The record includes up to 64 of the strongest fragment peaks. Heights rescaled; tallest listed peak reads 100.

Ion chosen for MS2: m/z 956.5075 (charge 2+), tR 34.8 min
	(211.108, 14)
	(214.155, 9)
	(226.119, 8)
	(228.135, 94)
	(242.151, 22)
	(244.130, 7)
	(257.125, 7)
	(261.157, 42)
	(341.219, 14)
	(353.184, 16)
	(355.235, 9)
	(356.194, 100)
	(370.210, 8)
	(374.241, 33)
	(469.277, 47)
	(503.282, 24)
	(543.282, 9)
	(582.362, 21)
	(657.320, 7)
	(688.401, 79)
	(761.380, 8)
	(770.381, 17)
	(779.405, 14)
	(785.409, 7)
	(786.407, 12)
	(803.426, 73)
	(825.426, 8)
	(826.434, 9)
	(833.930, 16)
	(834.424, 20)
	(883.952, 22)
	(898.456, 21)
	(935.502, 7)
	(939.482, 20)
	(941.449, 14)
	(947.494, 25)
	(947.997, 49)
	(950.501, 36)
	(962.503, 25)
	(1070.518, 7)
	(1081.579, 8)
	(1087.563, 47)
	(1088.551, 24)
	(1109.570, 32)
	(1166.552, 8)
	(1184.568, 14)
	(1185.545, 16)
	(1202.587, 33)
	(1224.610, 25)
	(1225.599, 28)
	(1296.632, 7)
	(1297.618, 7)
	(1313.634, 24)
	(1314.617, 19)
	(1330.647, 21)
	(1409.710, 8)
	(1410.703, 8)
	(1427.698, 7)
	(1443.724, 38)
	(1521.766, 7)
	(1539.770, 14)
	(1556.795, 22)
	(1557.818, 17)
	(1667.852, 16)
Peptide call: VQQLLQDHFN(+0.98)GKELNK
Estimated confidence: near certain, 99%
Mods: deamidation on N10 | Formula: C84H134N24O27 | Calculated monoisotopic mass: 1910.9850 Da | Error: +8.1 ppm | Cleavages seen: 12 of 15 | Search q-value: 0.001 | Species: Dictyostelium discoideum | Residues whose order the peaks leave open: V1-Q2, G11-K12, N15-K16
Assigned peaks: 261.157: y(2), 374.241: y(3), 503.282: y(4), 688.401: y(6), 803.426: y(7), 950.501: y(8), 1087.563: y(9), 1202.587: y(10), 1330.647: y(11), 1443.724: y(12), 1556.795: y(13), 228.135: b(2), 356.194: b(3), 469.277: b(4), 582.362: b(5), 962.503: b(8), 1109.570: b(9), 1224.610: b(10), 1409.710: b(12), 826.434: b(14)++, 244.130: y(2)-NH3, 785.409: y(7)-H2O, 786.407: y(7)-NH3, 1070.518: y(9)-NH3, 1184.568: y(10)-H2O, 1185.545: y(10)-NH3, 1313.634: y(11)-NH3, 657.320: y(11)-NH3++, 1539.770: y(13)-NH3, 770.381: y(13)-NH3++, 1667.852: y(14)-NH3, 833.930: y(14)-H2O++, 834.424: y(14)-NH3++, 898.456: y(15)-NH3++, 211.108: b(2)-NH3, 761.380: b(13)-NH3++, 1081.579: a(9), 947.494: prec-H2O++, 947.997: prec-NH3++, 214.155: internal-QL-CO, 242.151: internal-QL, 257.125: internal-QQ, 355.235: internal-QLL, 370.210: internal-QQL, 1410.703: b(12) isotope

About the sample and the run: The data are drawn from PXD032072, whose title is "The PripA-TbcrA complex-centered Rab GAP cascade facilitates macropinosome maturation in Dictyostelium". Sample from Dictyostelium discoideum. The study identifies the PripA-TbcrA complex acting as a Rab GAP cascade during macropinosome maturation in Dictyostelium. Proteins bound to PripA-GFP were pulled down with anti-GFP beads, separated by SDS-PAGE, and each lane was cut into three slices for LC-MS/MS. Digestion of the proteins employed trypsin. The instrument was Q Exactive, and the fragmentation method was HCD.